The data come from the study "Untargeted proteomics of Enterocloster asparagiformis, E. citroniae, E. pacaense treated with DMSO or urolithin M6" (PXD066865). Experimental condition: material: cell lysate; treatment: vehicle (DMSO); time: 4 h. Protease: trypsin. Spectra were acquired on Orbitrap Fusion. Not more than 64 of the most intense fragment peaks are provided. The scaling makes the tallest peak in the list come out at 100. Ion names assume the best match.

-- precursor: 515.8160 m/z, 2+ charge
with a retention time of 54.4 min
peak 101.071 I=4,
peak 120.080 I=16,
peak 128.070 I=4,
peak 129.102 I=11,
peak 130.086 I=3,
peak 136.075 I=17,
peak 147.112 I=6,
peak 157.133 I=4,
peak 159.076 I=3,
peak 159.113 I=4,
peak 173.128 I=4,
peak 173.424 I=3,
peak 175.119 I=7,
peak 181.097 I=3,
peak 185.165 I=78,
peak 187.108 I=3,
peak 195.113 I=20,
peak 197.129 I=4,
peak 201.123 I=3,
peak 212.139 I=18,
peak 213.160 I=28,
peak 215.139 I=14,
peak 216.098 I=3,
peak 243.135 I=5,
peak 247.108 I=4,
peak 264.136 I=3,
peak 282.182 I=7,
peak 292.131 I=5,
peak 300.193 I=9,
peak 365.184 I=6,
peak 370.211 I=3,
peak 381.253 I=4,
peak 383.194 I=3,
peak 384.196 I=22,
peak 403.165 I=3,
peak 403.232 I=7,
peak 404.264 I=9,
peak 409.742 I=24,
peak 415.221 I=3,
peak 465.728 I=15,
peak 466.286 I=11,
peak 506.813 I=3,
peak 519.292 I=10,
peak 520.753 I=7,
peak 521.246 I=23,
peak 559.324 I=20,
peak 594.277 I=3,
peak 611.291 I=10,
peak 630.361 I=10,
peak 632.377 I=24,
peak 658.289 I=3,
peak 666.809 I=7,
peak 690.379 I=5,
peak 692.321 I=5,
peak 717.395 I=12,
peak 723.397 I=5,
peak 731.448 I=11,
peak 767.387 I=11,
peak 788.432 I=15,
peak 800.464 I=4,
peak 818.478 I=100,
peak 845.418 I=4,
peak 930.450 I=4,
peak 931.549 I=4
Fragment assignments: 147.112 = y1 +K, 404.264 = y3 +RT, 519.292 = y4 +D, 632.377 = y5 +L, 731.448 = y6 +V, 818.478 = y7 +S, 409.742 = y7 2+, 931.549 = y8 +I, 466.286 = y8 2+, 213.160 = b2 +VI, 300.193 = b3 +S, 129.102 = y1-H2O, 130.086 = y1-NH3, 800.464 = y7-H2O, 282.182 = b3-H2O, 381.253 = b4-H2O, 185.165 = a2, 506.813 = precursor-H2O 2+, 159.113 = internal SV-CO, 173.128 = internal IS-CO, 187.108 = internal SV, 201.123 = internal IS, 415.221 = internal SVLD
Proposed peptides:
#1 VISVLDRTK, probability 99%
Mods: none; Molecular formula: C45H83N13O14; Error: -0.8 ppm; Share of listed intensity explained: 52%; Cleavages seen: 7 of 8; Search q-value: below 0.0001; Order not shown by the fragments: R7-T8